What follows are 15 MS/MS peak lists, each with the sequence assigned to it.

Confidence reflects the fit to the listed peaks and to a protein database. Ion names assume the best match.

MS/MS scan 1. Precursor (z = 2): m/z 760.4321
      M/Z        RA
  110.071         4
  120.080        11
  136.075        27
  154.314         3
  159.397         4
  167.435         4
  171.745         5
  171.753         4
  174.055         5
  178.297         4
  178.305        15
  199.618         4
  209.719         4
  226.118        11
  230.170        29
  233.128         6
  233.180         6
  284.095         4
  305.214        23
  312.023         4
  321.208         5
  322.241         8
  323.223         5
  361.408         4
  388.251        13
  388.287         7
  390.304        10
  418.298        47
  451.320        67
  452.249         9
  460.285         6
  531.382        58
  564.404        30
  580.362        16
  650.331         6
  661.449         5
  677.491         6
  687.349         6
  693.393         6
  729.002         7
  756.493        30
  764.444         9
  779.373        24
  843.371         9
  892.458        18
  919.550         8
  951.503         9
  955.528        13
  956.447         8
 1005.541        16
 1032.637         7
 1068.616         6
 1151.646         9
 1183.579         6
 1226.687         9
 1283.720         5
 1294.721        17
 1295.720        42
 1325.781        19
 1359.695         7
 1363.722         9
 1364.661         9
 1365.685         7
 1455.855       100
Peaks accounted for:
y1 451.320
y2 564.404
y3 677.491
y5 955.528
y6 1068.616
b1 452.249
b4 843.371
b5 956.447
b3-CH4SO 650.331
b4-CH4SO 779.373
b5-CH4SO 892.458
b6-CH4SO 1005.541
tag ion 305.214
Ranked matches:
* [+304.2071]-M[+15.9949]LC[+45.9877]EILK[+304.2071]: fairly high
Protein match: Engulfment and cell motility protein 1 (Elmo1, Q8BPU7)

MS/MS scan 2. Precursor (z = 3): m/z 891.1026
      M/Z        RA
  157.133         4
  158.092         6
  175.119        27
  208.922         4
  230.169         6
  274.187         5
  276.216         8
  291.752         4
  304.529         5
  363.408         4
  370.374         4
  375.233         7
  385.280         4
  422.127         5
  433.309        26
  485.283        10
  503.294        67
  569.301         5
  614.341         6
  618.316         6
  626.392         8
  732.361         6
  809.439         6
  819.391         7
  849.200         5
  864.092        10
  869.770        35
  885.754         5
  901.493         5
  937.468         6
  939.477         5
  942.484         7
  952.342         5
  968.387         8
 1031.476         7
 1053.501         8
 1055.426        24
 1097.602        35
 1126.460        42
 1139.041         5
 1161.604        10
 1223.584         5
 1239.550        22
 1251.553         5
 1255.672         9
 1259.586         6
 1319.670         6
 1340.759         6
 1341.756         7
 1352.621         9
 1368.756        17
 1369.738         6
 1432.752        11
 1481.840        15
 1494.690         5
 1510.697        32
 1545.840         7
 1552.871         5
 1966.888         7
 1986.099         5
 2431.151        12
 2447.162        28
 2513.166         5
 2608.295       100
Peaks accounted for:
y1 175.119
y2 274.187
y3 375.233
y4 503.294
y5 618.316
y6 732.361
y7 819.391
y8 968.387
y9 1055.426
y10 1126.460
y11 1239.550
y12 1352.621
y14 1510.697
b7 1161.604
b9 1319.670
b10 1432.752
b11 1545.840
y1-NH3 158.092
y4-H2O 485.283
b5-NH3 901.493
b7-CH4SO 1097.602
b9-CH4SO 1255.672
b10-CH4SO 1368.756
b11-CH4SO 1481.840
b12-CH4SO 1552.871
parent-CH4SO 3+ 869.770
Ranked matches:
* [+304.2071]-M[+15.9949]VRPNQDGTLIASC[+45.9877]SNDQTVR: fairly high
Protein match: Platelet-activating factor acetylhydrolase IB subunit beta (Pafah1b1, P63005)

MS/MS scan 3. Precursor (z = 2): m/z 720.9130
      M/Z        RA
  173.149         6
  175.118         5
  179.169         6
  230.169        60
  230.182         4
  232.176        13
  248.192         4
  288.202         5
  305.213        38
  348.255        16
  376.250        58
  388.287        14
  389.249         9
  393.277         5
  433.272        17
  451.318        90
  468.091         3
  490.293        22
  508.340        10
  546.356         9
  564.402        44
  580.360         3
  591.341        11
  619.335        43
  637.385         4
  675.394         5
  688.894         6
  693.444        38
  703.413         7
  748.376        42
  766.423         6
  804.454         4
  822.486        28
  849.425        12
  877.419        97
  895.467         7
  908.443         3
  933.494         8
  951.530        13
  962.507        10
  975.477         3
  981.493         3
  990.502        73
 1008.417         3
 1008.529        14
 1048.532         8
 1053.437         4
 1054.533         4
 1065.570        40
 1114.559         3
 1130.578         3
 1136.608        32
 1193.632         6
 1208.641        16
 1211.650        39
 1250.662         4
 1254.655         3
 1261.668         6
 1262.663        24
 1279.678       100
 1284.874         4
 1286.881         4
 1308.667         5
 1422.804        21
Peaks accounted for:
y1 451.318
y2 564.402
y3 693.444
y4 822.486
y5 951.530
y6 1065.570
b1 376.250
b2 490.293
b3 619.335
b4 748.376
b5 877.419
b6 990.502
a1 348.255
a3 591.341
a5 849.425
a6 962.507
tag ion 305.213
Ranked matches:
* (tmtpro)-ANEEELK(tmtpro): high
Modified residues: a TMTpro tag on the N-terminus and a TMTpro tag on K7
Formula: C50[13C]14H107N11[15N]4O21
Protein match: 26S proteasome non-ATPase regulatory subunit 6 (Psmd6, Q99JI4)

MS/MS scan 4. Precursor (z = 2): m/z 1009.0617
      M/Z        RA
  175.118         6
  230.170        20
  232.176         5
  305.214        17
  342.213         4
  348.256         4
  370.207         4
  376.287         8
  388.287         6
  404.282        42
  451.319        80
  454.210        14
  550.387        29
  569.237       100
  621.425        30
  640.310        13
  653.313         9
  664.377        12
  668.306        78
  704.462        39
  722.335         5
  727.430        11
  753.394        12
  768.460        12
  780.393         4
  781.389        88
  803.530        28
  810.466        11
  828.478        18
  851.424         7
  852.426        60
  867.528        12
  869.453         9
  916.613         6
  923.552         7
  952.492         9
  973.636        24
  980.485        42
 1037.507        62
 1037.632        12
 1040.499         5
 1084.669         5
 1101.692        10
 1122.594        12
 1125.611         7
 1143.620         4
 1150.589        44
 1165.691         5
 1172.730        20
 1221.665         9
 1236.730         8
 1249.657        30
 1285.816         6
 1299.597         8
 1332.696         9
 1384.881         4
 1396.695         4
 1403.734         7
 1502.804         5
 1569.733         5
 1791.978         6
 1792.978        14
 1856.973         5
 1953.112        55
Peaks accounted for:
y1 451.319
y2 550.387
y3 621.425
y4 768.460
y5 867.528
y7 1037.632
y8 1165.691
y9 1236.730
b1 454.210
b2 569.237
b3 668.306
b4 781.389
b5 852.426
b6 980.485
b7 1037.507
b8 1150.589
b9 1249.657
b10 1396.695
y4-CH4SO 704.462
y5-CH4SO 803.530
y6-CH4SO 916.613
y7-CH4SO 973.636
y8-CH4SO 1101.692
y9-CH4SO 1172.730
y10-CH4SO 1285.816
y11-CH4SO 1384.881
b10-CH4SO 1332.696
b11-CH4SO 1403.734
b12-CH4SO 1502.804
a3 640.310
a4 753.394
a6 952.492
a8 1122.594
a9 1221.665
int. IAQG 370.207
tag ion 305.214
Ranked matches:
* [+304.2071]-C[+45.9877]DVIAQGIVM[+15.9949]AVK[+304.2071]: fairly high
Protein match: Succinate--CoA ligase [ADP-forming] subunit beta, mitochondrial (Sucla2, Q9Z2I9)

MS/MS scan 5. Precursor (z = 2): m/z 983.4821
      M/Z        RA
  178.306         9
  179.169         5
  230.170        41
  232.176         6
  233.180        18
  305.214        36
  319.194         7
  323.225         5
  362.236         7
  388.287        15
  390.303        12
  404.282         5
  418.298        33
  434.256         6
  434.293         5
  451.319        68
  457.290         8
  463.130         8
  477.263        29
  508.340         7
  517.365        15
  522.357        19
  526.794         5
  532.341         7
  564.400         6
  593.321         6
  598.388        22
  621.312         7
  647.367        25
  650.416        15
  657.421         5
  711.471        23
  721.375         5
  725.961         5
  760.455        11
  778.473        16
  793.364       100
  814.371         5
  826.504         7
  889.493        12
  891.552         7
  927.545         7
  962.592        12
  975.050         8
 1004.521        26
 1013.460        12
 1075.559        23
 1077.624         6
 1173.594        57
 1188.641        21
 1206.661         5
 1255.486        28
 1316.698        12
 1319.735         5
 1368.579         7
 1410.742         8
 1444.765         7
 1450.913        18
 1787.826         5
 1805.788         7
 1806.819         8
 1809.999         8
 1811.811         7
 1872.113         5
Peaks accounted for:
y1 451.319
y2 598.388
y3 711.471
y4 826.504
y5 927.545
y7 1173.594
b1 362.236
b2 477.263
b4 621.312
b6 793.364
b10 1255.486
b11 1368.579
y1-NH3 434.293
a4 593.321
int. DPC[+45.9877]T 463.130
tag ion 305.214
Ranked matches:
* [+304.2071]-GDGSGDPC[+45.9877]TDLFK[+304.2071]: fairly high
Protein match: TP53-regulated inhibitor of apoptosis 1 (Triap1, Q9D8Z2)

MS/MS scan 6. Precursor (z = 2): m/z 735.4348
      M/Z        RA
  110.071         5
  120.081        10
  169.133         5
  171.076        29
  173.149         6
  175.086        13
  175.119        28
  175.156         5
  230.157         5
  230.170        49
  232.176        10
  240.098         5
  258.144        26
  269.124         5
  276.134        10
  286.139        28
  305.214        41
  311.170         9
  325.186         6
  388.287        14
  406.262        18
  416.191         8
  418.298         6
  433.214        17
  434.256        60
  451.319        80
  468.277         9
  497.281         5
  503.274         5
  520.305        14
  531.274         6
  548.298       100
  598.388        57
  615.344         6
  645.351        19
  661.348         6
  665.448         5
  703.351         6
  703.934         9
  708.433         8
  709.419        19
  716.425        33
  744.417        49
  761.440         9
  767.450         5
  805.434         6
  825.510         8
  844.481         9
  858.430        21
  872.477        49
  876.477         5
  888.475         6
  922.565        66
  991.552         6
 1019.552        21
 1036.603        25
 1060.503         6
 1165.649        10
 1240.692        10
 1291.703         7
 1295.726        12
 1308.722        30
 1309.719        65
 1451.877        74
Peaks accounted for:
y1 451.319
y2 598.388
y4 825.510
y5 922.565
y6 1036.603
b1 434.256
b2 548.298
b3 645.351
b4 744.417
b5 872.477
b6 1019.552
y3-H2O 708.433
y3-NH3 709.419
b2-NH3 531.274
a1 406.262
a2 520.305
a4 716.425
a5 844.481
a6 991.552
int. QF 276.134
int. NPV 311.170
int. PVQ 325.186
imm. F 120.081
tag ion 305.214
Ranked matches:
* (tmtpro)-ENPVQFK(tmtpro): high
Modified residues: a TMTpro tag on the N-terminus and a TMTpro tag on K7
Formula: C55[13C]14H110N12[15N]4O18
Protein match: Ezrin (Ezr, P26040)

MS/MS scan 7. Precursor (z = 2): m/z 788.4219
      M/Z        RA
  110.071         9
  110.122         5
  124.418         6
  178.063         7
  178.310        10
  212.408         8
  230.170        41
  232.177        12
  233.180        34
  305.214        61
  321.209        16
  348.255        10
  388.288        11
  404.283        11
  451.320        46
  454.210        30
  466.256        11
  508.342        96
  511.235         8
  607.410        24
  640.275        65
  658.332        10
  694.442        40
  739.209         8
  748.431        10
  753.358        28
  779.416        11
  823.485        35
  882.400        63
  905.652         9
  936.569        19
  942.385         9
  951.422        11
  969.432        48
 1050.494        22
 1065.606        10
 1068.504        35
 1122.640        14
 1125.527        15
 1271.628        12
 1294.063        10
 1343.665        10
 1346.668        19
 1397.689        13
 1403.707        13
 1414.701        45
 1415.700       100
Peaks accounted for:
y1 451.320
y2 508.342
y3 607.410
y4 694.442
y5 823.485
y6 936.569
y7 1065.606
y8 1122.640
b1 454.210
b2 511.235
b3 640.275
b4 753.358
b5 882.400
b6 969.432
b7 1068.504
b8 1125.527
b6-H2O 951.422
b7-H2O 1050.494
parent-H2O 2+ 779.416
tag ion 305.214
Ranked matches:
* [+304.2071]-C[+45.9877]GEIESVGK[+304.2071]: fairly high
Protein match: Importin-13 (Ipo13, Q8K0C1)

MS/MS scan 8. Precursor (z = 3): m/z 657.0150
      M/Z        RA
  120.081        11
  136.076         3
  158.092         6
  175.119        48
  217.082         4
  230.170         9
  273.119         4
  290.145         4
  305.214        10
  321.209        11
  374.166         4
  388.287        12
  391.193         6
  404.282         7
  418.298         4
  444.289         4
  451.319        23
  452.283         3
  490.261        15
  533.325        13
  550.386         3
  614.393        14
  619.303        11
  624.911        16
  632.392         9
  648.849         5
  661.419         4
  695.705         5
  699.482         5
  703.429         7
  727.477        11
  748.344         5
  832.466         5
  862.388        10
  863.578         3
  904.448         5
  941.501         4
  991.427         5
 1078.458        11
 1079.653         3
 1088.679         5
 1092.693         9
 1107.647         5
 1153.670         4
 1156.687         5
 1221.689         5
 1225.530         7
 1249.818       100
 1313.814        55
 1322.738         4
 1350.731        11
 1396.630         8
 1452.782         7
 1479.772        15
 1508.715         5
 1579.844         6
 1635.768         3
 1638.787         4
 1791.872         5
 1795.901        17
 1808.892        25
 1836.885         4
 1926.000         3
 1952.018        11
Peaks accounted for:
y1 175.119
y2 290.145
y3 391.193
y4 490.261
y5 619.303
y6 748.344
y7 862.388
y8 991.427
y9 1078.458
y10 1225.530
y13 1508.715
b7 1107.647
b8 1221.689
b9 1350.731
b10 1479.772
y1-NH3 158.092
y2-NH3 273.119
y3-NH3 374.166
b3-NH3 614.393
b4-NH3 727.477
a7 1079.653
a9 1322.738
imm. F 120.081
tag ion 305.214
Ranked matches:
* (tmtpro)-RIGIFSENEEVTDR: high
Modified residues: a TMTpro tag on the N-terminus
Formula: C78[13C]7H138N22[15N]2O29
Protein match: Sarcoplasmic/endoplasmic reticulum calcium ATPase 1 (Atp2a1, Q8R429)

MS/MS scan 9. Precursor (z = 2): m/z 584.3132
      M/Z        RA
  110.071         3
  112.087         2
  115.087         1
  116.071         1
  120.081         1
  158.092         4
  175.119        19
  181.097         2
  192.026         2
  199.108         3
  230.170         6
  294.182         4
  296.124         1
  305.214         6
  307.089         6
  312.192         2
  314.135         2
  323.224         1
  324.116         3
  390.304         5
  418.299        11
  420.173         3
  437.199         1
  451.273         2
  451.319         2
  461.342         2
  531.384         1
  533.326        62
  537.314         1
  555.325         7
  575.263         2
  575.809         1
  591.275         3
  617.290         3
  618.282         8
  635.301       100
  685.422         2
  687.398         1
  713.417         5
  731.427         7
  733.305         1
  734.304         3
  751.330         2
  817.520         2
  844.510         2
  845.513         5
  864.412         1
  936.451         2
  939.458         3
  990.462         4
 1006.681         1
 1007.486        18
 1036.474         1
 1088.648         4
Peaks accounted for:
y1 175.119
y2 324.116
y3 437.199
y5 635.301
b1 418.299
b2 533.326
b4 731.427
b5 844.510
y1-NH3 158.092
y2-NH3 307.089
y3-NH3 420.173
y5-H2O 617.290
y6-NH3 733.305
b4-H2O 713.417
a1 390.304
int. PT-H2O 181.097
int. PT 199.108
int. PTL-H2O 294.182
int. DPT-H2O 296.124
int. PTL 312.192
int. DPT 314.135
imm. R-NH3 112.087
tag ion 305.214
Ranked matches:
* [+304.2071]-IDPTLC[+45.9877]R: fairly high

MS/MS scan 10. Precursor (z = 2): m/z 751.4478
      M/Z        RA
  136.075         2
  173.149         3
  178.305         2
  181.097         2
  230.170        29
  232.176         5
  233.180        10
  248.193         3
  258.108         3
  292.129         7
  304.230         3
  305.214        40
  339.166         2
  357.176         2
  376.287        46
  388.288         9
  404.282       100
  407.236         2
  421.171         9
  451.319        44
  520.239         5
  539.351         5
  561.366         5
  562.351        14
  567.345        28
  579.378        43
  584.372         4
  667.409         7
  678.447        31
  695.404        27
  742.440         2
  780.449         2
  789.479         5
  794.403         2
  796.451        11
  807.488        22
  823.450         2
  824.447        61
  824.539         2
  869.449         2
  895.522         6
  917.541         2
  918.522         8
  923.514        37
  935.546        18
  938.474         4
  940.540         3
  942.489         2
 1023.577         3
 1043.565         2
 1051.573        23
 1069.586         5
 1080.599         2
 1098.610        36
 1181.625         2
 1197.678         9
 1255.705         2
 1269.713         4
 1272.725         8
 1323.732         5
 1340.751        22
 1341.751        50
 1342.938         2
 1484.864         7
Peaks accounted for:
y1 451.319
y2 579.378
y3 678.447
y4 807.488
y5 935.546
y6 1098.610
b1 404.282
b2 567.345
b3 695.404
b4 824.447
b5 923.514
b6 1051.573
y2-H2O 561.366
y2-NH3 562.351
y4-H2O 789.479
y5-H2O 917.541
y5-NH3 918.522
y6-H2O 1080.599
a1 376.287
a2 539.351
a3 667.409
a4 796.451
a5 895.522
a6 1023.577
parent-H2O 2+ 742.440
int. QE 258.108
int. YQ 292.129
int. QEV-H2O 339.166
int. QEV 357.176
int. YQE 421.171
int. YQEV 520.239
imm. Y 136.075
tag ion 305.214
Ranked matches:
* (tmtpro)-VYQEVQK(tmtpro): high
Modified residues: a TMTpro tag on the N-terminus and a TMTpro tag on K7
Formula: C56[13C]14H114N12[15N]4O19
Protein match: Small ribosomal subunit protein uS15m (Mrps15, Q9DC71)

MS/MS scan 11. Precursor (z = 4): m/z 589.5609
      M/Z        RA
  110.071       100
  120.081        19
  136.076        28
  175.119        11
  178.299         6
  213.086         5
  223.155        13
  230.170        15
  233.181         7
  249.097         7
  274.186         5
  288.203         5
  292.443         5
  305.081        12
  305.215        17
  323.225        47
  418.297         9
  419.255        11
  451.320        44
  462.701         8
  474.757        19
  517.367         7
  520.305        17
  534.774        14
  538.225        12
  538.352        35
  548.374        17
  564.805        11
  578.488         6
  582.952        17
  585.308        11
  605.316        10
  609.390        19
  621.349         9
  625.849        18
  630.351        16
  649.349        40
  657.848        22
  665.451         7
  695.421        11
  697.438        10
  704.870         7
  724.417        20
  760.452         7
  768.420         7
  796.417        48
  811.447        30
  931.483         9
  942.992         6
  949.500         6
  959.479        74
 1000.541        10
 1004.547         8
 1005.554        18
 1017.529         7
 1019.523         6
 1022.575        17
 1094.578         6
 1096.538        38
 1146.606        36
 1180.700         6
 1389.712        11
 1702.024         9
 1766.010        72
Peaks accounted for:
y1 451.320
y2 538.352
y3 609.390
y4 724.417
y5 811.447
y6 2+ 474.757
y8 1146.606
y9 2+ 630.351
b1 419.255
b2 520.305
b3 649.349
b4 796.417
b5 959.479
b6 1096.538
b7 2+ 605.316
b12 3+ 582.952
y6-NH3 931.483
y8-H2O 2+ 564.805
b9-H2O 1389.712
a3 621.349
a4 768.420
parent-NH3 4+ 585.308
int. PTHSD 538.225
imm. H 110.071
imm. F 120.081
imm. Y 136.076
tag ion 305.215
Ranked matches:
* (tmtpro)-NTEFYHIPTHSDASK(tmtpro): high
Modified residues: a TMTpro tag on the N-terminus and a TMTpro tag on K15
Formula: C93[13C]14H161N23[15N]4O32
Protein match: PDZ and LIM domain protein 5 (Pdlim5, Q8CI51)

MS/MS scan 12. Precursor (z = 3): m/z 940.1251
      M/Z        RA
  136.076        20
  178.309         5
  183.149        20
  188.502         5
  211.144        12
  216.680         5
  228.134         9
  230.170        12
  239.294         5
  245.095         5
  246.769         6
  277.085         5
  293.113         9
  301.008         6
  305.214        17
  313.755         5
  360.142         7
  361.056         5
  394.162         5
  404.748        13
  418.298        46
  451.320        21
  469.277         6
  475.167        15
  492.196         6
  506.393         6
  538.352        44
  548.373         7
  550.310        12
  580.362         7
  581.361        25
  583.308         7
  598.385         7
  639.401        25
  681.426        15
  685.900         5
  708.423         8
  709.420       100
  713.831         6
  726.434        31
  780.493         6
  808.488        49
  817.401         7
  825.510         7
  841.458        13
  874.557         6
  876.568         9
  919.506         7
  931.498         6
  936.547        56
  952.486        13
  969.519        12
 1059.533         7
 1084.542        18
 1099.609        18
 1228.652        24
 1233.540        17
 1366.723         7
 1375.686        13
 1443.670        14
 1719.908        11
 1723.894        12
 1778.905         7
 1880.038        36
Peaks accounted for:
y1 451.320
y2 538.352
y3 639.401
y4 726.434
y5 841.458
y6 969.519
y7 1084.542
y8 1233.540
y10 1443.670
b1 418.298
b2 581.361
b3 709.420
b4 808.488
b5 936.547
b6 1099.609
b7 1228.652
b8 1375.686
y4-H2O 708.423
y6-NH3 952.486
y10-NH3 2+ 713.831
a3 681.426
a4 780.493
int. PL-CO 183.149
int. PL 211.144
int. QV 228.134
int. M[+15.9949]P 245.095
int. EM[+15.9949] 277.085
int. YE 293.113
int. PLC[+45.9877] 360.142
int. PLC[+45.9877]D 475.167
imm. Y 136.076
tag ion 305.214
Ranked matches:
* [+304.2071]-LYQVQYEM[+15.9949]PLC[+45.9877]DQDSTSK[+304.2071]: fairly high
Protein match: Synaptophysin-like protein 2 (Sypl2, O89104)

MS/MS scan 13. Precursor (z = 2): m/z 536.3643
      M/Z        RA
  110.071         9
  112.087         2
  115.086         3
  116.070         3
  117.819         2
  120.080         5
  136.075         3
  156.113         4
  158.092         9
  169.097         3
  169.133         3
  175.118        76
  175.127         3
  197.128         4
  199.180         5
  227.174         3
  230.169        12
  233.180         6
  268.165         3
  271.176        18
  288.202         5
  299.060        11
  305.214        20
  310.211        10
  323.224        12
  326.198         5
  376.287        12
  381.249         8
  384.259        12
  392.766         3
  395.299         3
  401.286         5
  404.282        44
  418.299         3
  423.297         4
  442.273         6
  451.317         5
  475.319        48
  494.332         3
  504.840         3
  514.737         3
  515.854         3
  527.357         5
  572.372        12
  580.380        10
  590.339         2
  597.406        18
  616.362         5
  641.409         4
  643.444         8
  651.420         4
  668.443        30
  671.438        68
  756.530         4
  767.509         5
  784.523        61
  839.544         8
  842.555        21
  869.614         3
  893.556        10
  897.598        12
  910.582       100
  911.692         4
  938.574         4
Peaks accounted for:
y1 175.118
y2 288.202
y3 401.286
y5 597.406
y6 668.443
b1 404.282
b2 475.319
b3 572.372
b4 671.438
b5 784.523
b6 897.598
y1-NH3 158.092
y2-NH3 271.176
y3-NH3 384.259
y5-NH3 580.380
y6-NH3 651.420
a1 376.287
a4 643.444
a5 756.530
a6 869.614
parent-H2O 2+ 527.357
int. AP 169.097
int. PV-CO 169.133
int. PV 197.128
int. LI-CO 199.180
int. LI 227.174
int. APV 268.165
int. PVL 310.211
int. APVL 381.249
int. PVLI 423.297
imm. R-NH3 112.087
tag ion 305.214
Ranked matches:
* (tmtpro)-VAPVLIR: high
Modified residues: a TMTpro tag on the N-terminus
Formula: C44[13C]7H91N11[15N]2O11

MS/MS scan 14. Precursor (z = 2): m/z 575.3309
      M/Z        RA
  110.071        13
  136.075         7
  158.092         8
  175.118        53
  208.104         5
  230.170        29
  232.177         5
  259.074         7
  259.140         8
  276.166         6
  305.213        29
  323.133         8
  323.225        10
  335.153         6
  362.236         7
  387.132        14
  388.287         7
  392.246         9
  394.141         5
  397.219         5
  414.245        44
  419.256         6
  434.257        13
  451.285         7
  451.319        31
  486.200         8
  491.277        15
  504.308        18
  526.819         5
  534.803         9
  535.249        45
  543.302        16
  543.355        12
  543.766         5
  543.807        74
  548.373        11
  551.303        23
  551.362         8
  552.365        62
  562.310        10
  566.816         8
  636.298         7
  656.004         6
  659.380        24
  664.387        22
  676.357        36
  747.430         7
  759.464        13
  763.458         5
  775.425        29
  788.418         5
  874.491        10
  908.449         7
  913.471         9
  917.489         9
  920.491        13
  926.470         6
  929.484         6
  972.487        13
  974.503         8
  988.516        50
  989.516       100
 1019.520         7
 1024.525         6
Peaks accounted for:
y1 175.118
y2 276.166
y6 659.380
y7 788.418
b1 362.236
b2 491.277
b3 562.310
b4 676.357
b5 775.425
b6 874.491
y1-NH3 158.092
y2-NH3 259.140
a5 747.430
parent-NH3 2+ 566.816
tag ion 305.213
Ranked matches:
* (tmtpro)-GEANVVTR: high
Modified residues: a TMTpro tag on the N-terminus
Formula: C42[13C]7H85N13[15N]2O16
Protein match: Protein C3orf33 homolog (Q8BN57)

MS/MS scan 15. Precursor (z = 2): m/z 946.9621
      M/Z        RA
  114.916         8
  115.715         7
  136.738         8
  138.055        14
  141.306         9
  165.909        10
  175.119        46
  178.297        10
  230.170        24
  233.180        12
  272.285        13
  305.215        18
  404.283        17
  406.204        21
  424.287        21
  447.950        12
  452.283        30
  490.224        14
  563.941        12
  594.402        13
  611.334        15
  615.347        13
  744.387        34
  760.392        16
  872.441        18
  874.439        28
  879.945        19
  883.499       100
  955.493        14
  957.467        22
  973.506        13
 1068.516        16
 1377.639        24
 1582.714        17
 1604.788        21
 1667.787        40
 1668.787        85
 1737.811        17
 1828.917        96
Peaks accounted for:
y1 175.119
y4 406.204
y8 760.392
y9 874.439
b1 452.283
b2 615.347
b3 744.387
b4 872.441
y5-NH3 490.224
y13-CH4SO 1377.639
a1 424.287
tag ion 305.215
Ranked matches:
* (tmtpro)-FYEQM(ox)NGPVTSGSR: high
Modified residues: a TMTpro tag on the N-terminus and oxidation on M5
Formula: C75[13C]7H126N20[15N]2O27S
Protein match: Elongation factor 1-delta (Eef1d, P57776)

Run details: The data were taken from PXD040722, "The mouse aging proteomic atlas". Source species: Mus musculus. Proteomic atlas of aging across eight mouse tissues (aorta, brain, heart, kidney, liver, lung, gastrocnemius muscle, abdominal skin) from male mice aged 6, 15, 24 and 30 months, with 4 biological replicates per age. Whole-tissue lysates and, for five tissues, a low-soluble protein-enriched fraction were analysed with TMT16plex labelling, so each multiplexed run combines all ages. Proteolysis was carried out with trypsin. Data acquired on Orbitrap Fusion Lumos.